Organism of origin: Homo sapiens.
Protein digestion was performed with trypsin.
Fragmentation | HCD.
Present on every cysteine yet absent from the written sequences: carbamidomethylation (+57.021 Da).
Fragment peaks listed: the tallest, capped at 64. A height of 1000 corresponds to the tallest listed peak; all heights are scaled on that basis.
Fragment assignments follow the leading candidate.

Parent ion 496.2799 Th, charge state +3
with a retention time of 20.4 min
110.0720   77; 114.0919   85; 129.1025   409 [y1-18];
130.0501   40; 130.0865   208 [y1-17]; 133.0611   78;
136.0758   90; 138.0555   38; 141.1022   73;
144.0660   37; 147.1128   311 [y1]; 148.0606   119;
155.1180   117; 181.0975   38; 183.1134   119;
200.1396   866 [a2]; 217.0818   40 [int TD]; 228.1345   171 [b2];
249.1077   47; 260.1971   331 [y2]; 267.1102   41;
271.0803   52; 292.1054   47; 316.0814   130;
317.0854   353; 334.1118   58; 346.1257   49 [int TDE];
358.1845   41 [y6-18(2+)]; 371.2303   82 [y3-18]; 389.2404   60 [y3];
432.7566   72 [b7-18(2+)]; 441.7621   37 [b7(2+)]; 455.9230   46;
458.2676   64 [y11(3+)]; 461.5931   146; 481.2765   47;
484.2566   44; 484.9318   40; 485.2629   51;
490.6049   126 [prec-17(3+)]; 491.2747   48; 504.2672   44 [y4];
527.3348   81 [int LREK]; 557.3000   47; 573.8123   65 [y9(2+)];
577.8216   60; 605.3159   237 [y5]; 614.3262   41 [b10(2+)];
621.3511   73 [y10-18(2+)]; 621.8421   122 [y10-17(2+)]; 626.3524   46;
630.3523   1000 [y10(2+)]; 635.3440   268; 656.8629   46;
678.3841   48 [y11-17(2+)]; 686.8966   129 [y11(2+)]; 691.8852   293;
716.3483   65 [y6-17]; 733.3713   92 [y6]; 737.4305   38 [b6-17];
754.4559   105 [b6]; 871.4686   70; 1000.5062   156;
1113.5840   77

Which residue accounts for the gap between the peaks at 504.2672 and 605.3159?
Between the peaks lies a gap of 101.0487, matching threonine (T), for which the residue mass is 101.0477.

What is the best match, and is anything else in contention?
- NILREKQTDEIK 0.99